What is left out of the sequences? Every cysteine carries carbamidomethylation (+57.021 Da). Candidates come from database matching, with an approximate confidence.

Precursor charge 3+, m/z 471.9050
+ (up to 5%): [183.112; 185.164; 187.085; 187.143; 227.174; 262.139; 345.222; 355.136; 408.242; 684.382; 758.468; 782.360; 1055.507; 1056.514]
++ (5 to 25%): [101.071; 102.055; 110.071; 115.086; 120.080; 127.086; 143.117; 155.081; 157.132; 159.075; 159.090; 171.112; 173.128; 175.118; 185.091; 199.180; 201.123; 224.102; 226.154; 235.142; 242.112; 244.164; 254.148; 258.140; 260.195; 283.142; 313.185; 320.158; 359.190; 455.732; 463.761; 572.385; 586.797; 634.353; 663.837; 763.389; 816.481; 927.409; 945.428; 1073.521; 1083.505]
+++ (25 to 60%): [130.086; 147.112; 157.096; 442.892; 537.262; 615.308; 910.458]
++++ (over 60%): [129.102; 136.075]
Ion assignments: 129.102: y1-18, 136.075: Y immonium, 147.112: y1, 157.096: a2, 615.308: y10^2, 130.086: y1-17, 537.262: y8^2, 442.892: y11^3, 910.458: y7, 155.081: internal-PG, 120.080: F immonium, 1073.521: y8, 185.091: b2, 102.055: E immonium, 763.389: y6, 586.797: y9^2, 242.112: b3, 359.190: y3-18, 254.148: internal-PGV, 455.732: y7^2, 127.086: internal-PG-28, 258.140: y2-18, 634.353: y5, 663.837: y11^2, 320.158: internal-GVY, 224.102: b3-18, 1056.514: y8-18 isotope, 1055.507: y8-18
Rank 1: SPGVYFERTTEK, probability 99%
Molecular formula: C63H96N16O21
Precursor error: -0.3 ppm
Share of listed intensity explained: 69%
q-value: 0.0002
Observed mass: 1412.693 Da

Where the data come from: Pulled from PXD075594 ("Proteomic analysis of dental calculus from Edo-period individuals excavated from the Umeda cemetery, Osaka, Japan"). Cleaved with trypsin. Run on Q Exactive Plus, fragmented with HCD.